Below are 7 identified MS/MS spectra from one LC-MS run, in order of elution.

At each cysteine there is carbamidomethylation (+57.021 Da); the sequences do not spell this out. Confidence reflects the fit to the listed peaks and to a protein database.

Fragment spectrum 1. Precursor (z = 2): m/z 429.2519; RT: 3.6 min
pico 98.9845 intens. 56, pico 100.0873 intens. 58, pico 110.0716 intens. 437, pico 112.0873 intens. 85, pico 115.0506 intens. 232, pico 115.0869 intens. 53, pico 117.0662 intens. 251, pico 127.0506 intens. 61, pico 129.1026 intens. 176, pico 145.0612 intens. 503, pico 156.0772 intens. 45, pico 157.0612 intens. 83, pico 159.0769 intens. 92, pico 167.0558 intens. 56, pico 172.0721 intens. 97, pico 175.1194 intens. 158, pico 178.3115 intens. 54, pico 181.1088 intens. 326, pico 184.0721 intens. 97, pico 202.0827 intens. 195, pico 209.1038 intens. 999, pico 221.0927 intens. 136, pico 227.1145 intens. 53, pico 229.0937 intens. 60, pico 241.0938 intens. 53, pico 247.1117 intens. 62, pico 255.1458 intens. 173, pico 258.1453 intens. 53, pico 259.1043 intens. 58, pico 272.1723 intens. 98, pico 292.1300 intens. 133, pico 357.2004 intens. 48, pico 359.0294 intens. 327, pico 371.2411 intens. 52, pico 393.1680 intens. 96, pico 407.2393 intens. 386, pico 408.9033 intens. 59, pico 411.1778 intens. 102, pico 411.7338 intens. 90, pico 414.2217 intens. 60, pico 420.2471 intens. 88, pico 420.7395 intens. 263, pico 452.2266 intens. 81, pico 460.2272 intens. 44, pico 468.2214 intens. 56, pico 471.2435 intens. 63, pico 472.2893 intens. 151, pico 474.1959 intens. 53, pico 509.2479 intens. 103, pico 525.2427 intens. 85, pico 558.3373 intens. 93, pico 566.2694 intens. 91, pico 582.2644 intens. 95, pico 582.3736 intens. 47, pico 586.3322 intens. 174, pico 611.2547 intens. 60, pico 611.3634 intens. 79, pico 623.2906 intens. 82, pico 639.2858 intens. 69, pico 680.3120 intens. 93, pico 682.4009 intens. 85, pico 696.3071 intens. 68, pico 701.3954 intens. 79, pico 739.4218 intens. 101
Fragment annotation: y1 +R (175.1194) | y2 +P (272.1723) | y3 +V (371.2411) | y4 +T (472.2893) | b2 +TG (159.0769) | b6 (586.3322) | y2-NH3 (255.1458) | y5-NH3 (611.3634) | y6-NH3 (682.4009) | y7-NH3 (739.4218) | a6 (558.3373) | prec-H2O(2+) (420.2471) | prec-NH3(2+) (420.7395) | imm R-NH3 (112.0873)
Rank 1: TGARTVPR (very high)
Share of listed intensity explained: 20%
Cleavages seen: 5 of 7
Protein match: Glutaredoxin-1 (GLRX, P35754)
Precursor neutral mass: 856.489 Da
Order not fixed by the main ion series: T1-G2, A3-R4

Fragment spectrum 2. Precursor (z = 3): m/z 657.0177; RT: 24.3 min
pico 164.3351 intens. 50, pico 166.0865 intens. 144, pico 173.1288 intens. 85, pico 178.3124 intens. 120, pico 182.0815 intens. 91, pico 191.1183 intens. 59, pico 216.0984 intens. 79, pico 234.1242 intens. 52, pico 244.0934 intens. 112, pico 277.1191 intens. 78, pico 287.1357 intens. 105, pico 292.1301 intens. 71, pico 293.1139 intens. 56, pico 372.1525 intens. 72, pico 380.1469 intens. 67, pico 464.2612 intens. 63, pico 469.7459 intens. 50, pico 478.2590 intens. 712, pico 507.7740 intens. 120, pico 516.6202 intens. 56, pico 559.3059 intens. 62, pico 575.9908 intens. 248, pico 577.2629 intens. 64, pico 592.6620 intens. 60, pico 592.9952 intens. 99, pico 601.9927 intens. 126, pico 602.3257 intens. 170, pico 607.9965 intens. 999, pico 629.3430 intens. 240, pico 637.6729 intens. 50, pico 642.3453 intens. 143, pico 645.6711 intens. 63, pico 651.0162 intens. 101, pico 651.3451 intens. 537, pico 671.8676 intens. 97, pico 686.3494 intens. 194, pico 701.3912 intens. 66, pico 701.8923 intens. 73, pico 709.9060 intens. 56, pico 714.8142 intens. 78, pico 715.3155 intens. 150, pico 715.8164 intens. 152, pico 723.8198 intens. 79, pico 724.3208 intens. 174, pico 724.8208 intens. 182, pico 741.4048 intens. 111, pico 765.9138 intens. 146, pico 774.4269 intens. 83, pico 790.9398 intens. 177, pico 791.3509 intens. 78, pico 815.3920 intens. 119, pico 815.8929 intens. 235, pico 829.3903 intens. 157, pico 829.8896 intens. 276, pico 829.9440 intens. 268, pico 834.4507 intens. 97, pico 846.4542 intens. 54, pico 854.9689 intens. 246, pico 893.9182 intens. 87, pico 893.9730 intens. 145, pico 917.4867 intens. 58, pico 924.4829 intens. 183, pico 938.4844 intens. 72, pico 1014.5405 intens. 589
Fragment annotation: y1 +F (166.0865) | y7 (917.4867) | y8 +P (1014.5405) | y8(2+) (507.7740) | y11(2+) +TAR (671.8676) | y14(3+) +QVR (575.9908) | b2 +NE (244.0934) | b3 +Q (372.1525) | b8(2+) (478.2590) | b12(2+) (709.9060) | b13(2+) +E (774.4269) | y2-NH3 (277.1191) | y12-NH3(2+) (741.4048) | y13-NH3(2+) (790.9398) | y14-NH3(2+) (854.9689) | b8-NH3 (938.4844) | b8-NH3(2+) (469.7459) | b12-NH3(2+) (701.3912) | b13-NH3(2+) (765.9138) | b14-NH3(2+) (829.9440) | b15-NH3(2+) (893.9730) | a2 (216.0984) | prec-H2O(3+) (651.0162) | prec-NH3(3+) (651.3451) | b12-NH3(2+) M+1 (701.8923)
Rank 1: NEQVRTARPPLREQQF (very high)
Share of listed intensity explained: 46%
Cleavages seen: 8 of 15
Precursor neutral mass: 1968.031 Da
Order not fixed by the main ion series: N1-E2, V4-R5, T6-R8, P10-R12

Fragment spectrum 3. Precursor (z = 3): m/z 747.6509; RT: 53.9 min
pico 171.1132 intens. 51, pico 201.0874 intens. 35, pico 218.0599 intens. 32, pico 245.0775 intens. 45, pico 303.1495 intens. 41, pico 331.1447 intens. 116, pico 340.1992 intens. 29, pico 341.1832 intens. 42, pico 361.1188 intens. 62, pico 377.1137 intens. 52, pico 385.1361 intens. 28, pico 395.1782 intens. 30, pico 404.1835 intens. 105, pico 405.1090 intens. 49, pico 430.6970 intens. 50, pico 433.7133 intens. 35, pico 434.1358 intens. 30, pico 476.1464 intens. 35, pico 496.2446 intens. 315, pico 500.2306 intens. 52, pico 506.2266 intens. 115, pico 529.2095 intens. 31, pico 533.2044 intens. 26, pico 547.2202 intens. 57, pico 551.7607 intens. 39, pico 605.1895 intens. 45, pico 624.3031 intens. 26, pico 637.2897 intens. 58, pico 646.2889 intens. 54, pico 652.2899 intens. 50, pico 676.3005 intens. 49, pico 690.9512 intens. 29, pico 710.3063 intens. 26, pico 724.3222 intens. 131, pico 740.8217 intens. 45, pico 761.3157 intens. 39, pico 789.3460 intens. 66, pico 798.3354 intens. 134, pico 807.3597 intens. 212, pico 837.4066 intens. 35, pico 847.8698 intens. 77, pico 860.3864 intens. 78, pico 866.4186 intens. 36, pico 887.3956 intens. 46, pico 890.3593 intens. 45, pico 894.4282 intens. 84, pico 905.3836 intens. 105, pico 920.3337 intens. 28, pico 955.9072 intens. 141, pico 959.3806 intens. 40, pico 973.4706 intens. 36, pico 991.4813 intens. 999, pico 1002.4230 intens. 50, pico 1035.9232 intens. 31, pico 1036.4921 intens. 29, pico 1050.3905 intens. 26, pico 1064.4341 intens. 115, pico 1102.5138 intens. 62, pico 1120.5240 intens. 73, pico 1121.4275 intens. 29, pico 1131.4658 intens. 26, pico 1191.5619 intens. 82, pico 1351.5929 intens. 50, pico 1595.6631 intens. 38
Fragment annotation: y3 +HAL (340.1992) | y4 +C (500.2306) | y5 +H (637.2897) | y6 +S (724.3222) | y7 +L (837.4066) | y8 +G (894.4282) | y9 +P (991.4813) | y9(2+) (496.2446) | y10 +E (1120.5240) | y11 +A (1191.5619) | y12 +C (1351.5929) | y12(2+) (676.3005) | y13(2+) +E (740.8217) | y14 +D (1595.6631) | y14(2+) (798.3354) | y15(2+) +V (847.8698) | y16(2+) +D (905.3836) | y17(2+) +T (955.9072) | y18(2+) +C (1035.9232) | y18(3+) (690.9512) | y19(2+) +G (1064.4341) | b2 +LG (171.1132) | b3 +C (331.1447) | b5 +TD (547.2202) | b6 +V (646.2889) | b7 +D (761.3157) | b8 +E (890.3593) | b9 +C (1050.3905) | b10 +A (1121.4275) | y9-H2O (973.4706) | y10-H2O (1102.5138) | y10-H2O(2+) (551.7607) | b5-H2O (529.2095) | a3 (303.1495) | int(AE) (201.0874) | int(GC) (218.0599) | int(DE) (245.0775) | int(ECA) (361.1188) | int(CTD) (377.1137) | int(DEC) (405.1090) | int(GCTD) (434.1358) | int(DECA) (476.1464) | int(PGLSHC) (652.2899)
Rank 1: LGCTDVDECAEPGLSHCHAL (very high)
Share of listed intensity explained: 76%
Cleavages seen: 17 of 19
Protein match: Uromodulin (UMOD, P07911)
Precursor neutral mass: 2239.931 Da
Order not fixed by the main ion series: H18-L20

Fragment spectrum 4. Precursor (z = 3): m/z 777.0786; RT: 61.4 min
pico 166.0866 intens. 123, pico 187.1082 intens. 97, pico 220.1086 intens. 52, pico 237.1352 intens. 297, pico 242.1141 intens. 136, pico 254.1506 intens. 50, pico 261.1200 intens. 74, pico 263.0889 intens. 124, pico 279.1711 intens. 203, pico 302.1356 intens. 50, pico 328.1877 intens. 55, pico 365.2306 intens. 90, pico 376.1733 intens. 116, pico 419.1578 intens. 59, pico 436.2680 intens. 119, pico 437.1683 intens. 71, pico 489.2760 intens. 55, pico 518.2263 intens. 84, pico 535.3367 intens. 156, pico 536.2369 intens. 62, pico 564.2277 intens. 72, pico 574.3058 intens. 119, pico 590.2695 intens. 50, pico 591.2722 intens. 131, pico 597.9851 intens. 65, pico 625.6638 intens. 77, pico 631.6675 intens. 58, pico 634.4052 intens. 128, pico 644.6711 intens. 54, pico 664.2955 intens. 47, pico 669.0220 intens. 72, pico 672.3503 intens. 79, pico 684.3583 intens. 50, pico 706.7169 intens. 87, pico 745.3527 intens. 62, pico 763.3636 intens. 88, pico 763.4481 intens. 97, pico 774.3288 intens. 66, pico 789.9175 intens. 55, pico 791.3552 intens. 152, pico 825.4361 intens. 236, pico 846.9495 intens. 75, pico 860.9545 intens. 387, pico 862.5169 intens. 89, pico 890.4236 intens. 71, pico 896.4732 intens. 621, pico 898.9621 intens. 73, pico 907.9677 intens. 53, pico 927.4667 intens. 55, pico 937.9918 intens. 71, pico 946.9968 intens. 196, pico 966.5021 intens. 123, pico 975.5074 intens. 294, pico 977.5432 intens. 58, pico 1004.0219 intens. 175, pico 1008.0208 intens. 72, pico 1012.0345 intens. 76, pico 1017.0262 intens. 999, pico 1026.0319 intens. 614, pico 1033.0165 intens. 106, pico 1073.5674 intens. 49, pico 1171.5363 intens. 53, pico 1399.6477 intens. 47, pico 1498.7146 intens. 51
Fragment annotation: y1 +F (166.0866) | y2 +I (279.1711) | b2 +VH (237.1352) | b3 +K (365.2306) | b4 +A (436.2680) | b5 +V (535.3367) | b6 +V (634.4052) | b7 +E (763.4481) | b8 +V (862.5169) | b9 +D (977.5432) | b9(2+) (489.2760) | b15(2+) (789.9175) | b16(2+) +A (825.4361) | b17(2+) +A (860.9545) | b18(2+) +A (896.4732) | b19(2+) +T (946.9968) | b20(2+) +G (975.5074) | b21(2+) +T (1026.0319) | b19-H2O(2+) (937.9918) | b20-H2O(2+) (966.5021) | b21-H2O(2+) (1017.0262) | b22-H2O(2+) (1073.5674) | int(VVE) (328.1877)
Rank 1: VHKAVVEVDESGTRAAAATGTIF (very high)
Share of listed intensity explained: 61%
Cleavages seen: 16 of 22
Protein match: Plasma serine protease inhibitor (SERPINA5, P05154)
Precursor neutral mass: 2328.214 Da
Order not fixed by the main ion series: V1-H2, E10-A15

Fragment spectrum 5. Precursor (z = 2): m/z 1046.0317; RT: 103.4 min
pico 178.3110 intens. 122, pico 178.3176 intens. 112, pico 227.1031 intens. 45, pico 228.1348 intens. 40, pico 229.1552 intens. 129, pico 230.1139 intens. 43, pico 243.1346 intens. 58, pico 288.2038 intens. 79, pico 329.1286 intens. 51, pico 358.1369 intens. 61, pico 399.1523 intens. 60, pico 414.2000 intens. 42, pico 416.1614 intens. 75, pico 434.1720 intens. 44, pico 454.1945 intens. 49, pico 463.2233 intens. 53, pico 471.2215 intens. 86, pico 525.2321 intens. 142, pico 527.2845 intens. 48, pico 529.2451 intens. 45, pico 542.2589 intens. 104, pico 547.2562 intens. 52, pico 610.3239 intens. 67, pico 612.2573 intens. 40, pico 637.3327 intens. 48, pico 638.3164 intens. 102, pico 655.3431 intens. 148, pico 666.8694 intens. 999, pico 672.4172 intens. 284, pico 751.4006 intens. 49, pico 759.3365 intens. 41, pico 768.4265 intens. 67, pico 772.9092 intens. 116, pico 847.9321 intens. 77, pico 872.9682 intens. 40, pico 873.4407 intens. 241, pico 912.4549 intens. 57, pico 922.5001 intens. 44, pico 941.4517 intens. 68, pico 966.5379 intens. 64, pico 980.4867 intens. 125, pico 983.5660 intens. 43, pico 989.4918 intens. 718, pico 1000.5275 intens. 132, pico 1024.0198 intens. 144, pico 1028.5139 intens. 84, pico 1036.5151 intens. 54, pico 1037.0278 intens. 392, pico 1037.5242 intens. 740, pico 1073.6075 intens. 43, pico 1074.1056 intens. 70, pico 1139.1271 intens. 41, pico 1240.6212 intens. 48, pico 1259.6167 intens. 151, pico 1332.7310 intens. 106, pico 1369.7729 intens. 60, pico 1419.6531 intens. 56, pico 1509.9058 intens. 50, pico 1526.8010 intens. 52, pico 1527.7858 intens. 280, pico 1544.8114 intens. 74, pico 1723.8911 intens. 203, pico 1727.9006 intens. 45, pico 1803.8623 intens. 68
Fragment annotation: y2 +RL (288.2038) | y5 +RVE (672.4172) | y8 +PVD (983.5660) | y11 +TTF (1332.7310) | y11(2+) (666.8694) | y13 +PD (1544.8114) | y13(2+) (772.9092) | y15(2+) +SL (872.9682) | y16(2+) +V (922.5001) | b4 (434.1720) | b5 +L (547.2562) | b7 +PD (759.3365) | b13 (1419.6531) | b16 +RVE (1803.8623) | b17(2+) +R (980.4867) | y8-NH3 (966.5379) | y13-H2O (1526.8010) | y13-NH3 (1527.7858) | y15-NH3 (1727.9006) | b3-H2O (329.1286) | b4-H2O (416.1614) | b5-H2O (529.2451) | prec-H2O(2+) (1037.0278) | prec-NH3(2+) (1037.5242)
Rank 1: CSVSLPDTTFPVDRVERL (very high)
Share of listed intensity explained: 50%
Cleavages seen: 9 of 17
Protein match: Olfactomedin-4 (OLFM4, Q6UX06)
Precursor neutral mass: 2090.049 Da
Order not fixed by the main ion series: C1-S2, P6-D7, T8-F10, P11-D13, R14-E16

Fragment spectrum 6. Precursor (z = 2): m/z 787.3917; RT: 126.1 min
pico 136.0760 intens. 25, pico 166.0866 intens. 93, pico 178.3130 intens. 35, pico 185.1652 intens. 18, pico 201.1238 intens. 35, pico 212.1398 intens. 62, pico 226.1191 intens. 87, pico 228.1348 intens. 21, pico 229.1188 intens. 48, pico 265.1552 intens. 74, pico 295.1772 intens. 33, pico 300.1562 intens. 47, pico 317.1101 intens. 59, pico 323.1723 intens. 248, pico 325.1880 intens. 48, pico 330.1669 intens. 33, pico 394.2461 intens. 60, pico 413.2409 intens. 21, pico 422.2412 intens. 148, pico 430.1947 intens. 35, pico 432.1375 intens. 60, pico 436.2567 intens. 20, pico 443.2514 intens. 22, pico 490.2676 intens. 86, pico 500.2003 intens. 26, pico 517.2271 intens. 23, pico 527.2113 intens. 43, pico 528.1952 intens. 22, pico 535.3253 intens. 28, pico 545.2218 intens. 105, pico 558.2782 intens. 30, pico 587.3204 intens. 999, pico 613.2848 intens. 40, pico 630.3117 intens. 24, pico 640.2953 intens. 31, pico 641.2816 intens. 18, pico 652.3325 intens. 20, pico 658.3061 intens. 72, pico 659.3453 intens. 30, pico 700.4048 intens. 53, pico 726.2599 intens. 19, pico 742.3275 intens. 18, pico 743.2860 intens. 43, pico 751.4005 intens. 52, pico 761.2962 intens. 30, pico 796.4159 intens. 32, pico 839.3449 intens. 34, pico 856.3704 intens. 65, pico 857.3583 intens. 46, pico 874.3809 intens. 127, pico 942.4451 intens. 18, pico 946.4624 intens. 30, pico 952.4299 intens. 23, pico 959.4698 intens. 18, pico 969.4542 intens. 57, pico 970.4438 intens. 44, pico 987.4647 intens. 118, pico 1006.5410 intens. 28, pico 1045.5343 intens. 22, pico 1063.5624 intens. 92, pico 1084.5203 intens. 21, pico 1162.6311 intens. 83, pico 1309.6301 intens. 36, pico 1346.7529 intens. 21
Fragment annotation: y1 +F (166.0866) | y2 +V (265.1552) | y4 +PQ (490.2676) | y5 +P (587.3204) | y6 +L (700.4048) | b2 +LD (229.1188) | b4 +SN (430.1947) | b5 +N(deam) (545.2218) | b6 +I (658.3061) | b8 +SE (874.3809) | b9 +L (987.4647) | b10 +P (1084.5203) | b12 +PQ (1309.6301) | b5-H2O (527.2113) | b5-NH3 (528.1952) | b6-H2O (640.2953) | b6-NH3 (641.2816) | b8-H2O (856.3704) | b8-NH3 (857.3583) | b9-H2O (969.4542) | b9-NH3 (970.4438) | a2 (201.1238) | a5 (517.2271) | a6 (630.3117) | a9 (959.4698) | int(PQ) (226.1191) | int(QV) (228.1348) | int(DSN) (317.1101) | int(PPQ) (323.1723) | int(PQV) (325.1880) | int(ISE) (330.1669) | int(PPQV) (422.2412) | int(DSNN(deam)) (432.1375) | int(LPPQ) (436.2567) | int(ISEL) (443.2514)
Rank 1: LDSNN(deam)ISELPPQVF (high); else LDSN(deam)NISELPPQVF (very low)
The peaks do not settle the modification site.
Share of listed intensity explained: 75%
Cleavages seen: 9 of 13
Protein match: Carboxypeptidase N subunit 2 (CPN2, P22792)
Precursor neutral mass: 1572.769 Da
Order not fixed by the main ion series: L1-D2, S3-N4, S7-E8, P11-Q12

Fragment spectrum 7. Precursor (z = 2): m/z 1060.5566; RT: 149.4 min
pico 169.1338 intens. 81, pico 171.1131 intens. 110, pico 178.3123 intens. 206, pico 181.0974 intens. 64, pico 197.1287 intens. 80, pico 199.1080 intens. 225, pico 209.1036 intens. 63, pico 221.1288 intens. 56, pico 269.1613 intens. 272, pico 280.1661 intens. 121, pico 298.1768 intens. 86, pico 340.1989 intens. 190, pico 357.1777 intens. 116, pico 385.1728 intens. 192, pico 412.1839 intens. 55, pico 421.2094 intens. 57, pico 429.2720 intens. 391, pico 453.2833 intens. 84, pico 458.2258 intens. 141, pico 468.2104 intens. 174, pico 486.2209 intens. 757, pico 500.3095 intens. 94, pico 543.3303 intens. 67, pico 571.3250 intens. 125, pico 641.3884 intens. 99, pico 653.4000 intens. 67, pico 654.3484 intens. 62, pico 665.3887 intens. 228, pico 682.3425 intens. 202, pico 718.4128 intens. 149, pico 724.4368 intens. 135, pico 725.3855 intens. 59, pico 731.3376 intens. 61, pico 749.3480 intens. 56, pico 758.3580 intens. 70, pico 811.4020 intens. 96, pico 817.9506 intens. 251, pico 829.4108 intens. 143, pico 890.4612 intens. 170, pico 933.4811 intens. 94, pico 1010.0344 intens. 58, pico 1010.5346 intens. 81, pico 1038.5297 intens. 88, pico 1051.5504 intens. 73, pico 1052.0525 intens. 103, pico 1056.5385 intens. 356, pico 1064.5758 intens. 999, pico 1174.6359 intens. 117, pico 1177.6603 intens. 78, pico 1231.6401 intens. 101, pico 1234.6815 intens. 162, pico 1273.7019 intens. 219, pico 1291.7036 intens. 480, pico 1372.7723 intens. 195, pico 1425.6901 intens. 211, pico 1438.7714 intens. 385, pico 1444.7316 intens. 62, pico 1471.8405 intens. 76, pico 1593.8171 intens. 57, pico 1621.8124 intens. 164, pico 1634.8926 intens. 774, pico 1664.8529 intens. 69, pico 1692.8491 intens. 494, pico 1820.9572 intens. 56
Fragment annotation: y2 +HL (269.1613) | y3 +A (340.1989) | y4 +I (453.2833) | y6 +SL (653.4000) | y7 +A (724.4368) | y10 +PQN(deam) (1064.5758) | y11 +L (1177.6603) | y12 +G (1234.6815) | y13 +G (1291.7036) | y14 +F (1438.7714) | y16 +PV (1634.8926) | y16(2+) (817.9506) | y18 +GE (1820.9572) | y20(2+) +PT (1010.0344) | b2 +TP (199.1080) | b4 +TG (357.1777) | b5 +E (486.2209) | b7 +PV (682.3425) | b8 +F (829.4108) | b11 +GGL (1056.5385) | y13-H2O (1273.7019) | b2-H2O (181.0974) | b5-H2O (468.2104) | b8-H2O (811.4020) | b11-H2O (1038.5297) | a2 (171.1131) | a5 (458.2258) | a7 (654.3484) | prec-H2O(2+) (1051.5504) | prec-NH3(2+) (1052.0525) | int(PV-CO) (169.1338) | int(PV) (197.1287) | int(AH) (209.1036) | int(PTGE) (385.1728) | int(PQN(deam)A) (412.1839) | int(PVFGGL) (571.3250) | y20(2+) M+1 (1010.5346)
Rank 1: TPTGEPVFGGLPQN(deam)ASLIAHL (high)
Share of listed intensity explained: 68%
Cleavages seen: 15 of 20
Protein match: Hyaluronidase-1 (HYAL1, Q12794)
Precursor neutral mass: 2119.099 Da
Order not fixed by the main ion series: P6-V7, P12-N14, S16-L17, H20-L21

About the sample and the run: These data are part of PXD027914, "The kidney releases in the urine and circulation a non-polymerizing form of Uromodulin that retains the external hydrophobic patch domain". This sample is of Homo sapiens origin. Sample details: method: Orbitrap Fusion Lumos, chymotrypsin digest, EThcD. Digestion was done with chymotrypsin. Fragmented by HCD.